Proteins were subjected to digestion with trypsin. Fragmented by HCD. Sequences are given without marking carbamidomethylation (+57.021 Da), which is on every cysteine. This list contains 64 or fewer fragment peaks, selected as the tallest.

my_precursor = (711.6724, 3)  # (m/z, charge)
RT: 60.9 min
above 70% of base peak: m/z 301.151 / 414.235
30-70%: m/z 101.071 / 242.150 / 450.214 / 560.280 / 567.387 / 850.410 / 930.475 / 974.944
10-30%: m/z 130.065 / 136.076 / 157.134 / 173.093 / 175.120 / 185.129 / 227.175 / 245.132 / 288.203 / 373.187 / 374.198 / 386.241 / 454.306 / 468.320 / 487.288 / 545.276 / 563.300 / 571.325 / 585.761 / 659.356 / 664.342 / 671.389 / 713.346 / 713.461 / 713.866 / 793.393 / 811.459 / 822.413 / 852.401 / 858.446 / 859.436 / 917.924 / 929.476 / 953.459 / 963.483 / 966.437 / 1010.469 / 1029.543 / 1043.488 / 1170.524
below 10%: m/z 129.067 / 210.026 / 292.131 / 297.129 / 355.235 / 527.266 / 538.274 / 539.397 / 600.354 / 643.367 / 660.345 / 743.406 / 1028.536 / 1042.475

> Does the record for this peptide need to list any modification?
None to report.

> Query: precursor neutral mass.
Evaluating 3 × (m/z − 1.00728) gives 2131.995 Da.

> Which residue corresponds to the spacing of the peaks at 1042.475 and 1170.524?
A gap of 128.049 fits glutamine (Q), residue mass 128.059.

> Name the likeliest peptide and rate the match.
LANGEFHSGEQLGETLGMSR
Reliability: 0.99

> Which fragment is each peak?
101.071 (immonium Q); 157.134 (a2+); 175.120 (y1+); 185.129 (b2+); 450.214 (y4+); 545.276 (y5-H2O+); 563.300 (y5+); 585.761 (b11++); 664.342 (y6+); 793.393 (y7+); 850.410 (y8+); 917.924 (y17++); 963.483 (y9+); 966.437 (y18-NH3++); 974.944 (y18++); 1010.469 (y19++); 1042.475 (b10+); 1043.488 (b10+ isotope); 1170.524 (b11+)